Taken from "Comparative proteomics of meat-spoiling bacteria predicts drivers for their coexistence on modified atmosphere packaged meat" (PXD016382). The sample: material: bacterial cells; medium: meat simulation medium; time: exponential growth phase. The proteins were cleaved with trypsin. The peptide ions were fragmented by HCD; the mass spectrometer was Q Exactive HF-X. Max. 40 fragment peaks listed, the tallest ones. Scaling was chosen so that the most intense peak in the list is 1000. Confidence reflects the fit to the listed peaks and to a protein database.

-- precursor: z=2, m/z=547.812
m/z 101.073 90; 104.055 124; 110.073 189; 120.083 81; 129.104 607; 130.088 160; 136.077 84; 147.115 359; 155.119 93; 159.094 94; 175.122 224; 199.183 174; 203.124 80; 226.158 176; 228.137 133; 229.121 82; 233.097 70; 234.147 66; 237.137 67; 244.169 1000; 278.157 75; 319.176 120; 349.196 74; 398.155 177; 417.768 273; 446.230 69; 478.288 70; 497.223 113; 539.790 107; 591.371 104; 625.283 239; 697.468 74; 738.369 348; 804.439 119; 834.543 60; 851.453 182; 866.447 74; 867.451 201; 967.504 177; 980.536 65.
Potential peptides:
* MEHVQIIPK	99%
Chemical formula: C49H83N13O13S; Monoisotopic mass: 1093.5954 Da; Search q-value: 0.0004; Protein match: Pyruvate kinase (pyk, A0AB35G0F5); Residues: 213-221; Taxon: Leuconostoc gelidum; Termini: one end was not made by the enzyme
Annotated peaks: 244.169 y2; 129.104 y1-H2O; 147.115 y1; 738.369 b6; 417.768 y7 2+; 625.283 b5; 110.073 imm H; 851.453 b7; 398.155 b3; 226.158 y2-H2O; 130.088 y1-NH3; 228.137 internal-VQ; 104.055 imm M; 497.223 b4; 101.073 imm Q; 697.468 y6; 233.097 a2; 237.137 internal-HV